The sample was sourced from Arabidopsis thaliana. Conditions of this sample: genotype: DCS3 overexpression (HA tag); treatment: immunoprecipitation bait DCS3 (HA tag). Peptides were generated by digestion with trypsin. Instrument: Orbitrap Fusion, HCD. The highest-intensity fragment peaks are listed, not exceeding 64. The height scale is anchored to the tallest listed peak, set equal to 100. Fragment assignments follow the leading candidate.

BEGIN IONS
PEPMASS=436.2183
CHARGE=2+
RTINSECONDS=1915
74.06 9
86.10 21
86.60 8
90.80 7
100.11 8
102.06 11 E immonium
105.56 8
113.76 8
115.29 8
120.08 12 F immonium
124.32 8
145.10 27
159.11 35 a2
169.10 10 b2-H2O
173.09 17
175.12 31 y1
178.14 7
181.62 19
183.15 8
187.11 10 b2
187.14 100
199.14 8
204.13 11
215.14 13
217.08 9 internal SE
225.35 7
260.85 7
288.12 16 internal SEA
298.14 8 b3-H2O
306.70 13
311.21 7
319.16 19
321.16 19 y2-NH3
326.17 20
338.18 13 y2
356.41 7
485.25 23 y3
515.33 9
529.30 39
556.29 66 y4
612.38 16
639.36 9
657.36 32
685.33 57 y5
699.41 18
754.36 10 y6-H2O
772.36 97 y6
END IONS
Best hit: VSEAFYR (firm, 99%)
Monoisotopic mass: 870.4236 Da
Precursor error: -1.7 ppm
Explained intensity: 46%
Backbone bonds with an ion: 6 of 6
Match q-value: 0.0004
Measured neutral mass: 870.422 Da
Order not fixed by the main ion series: none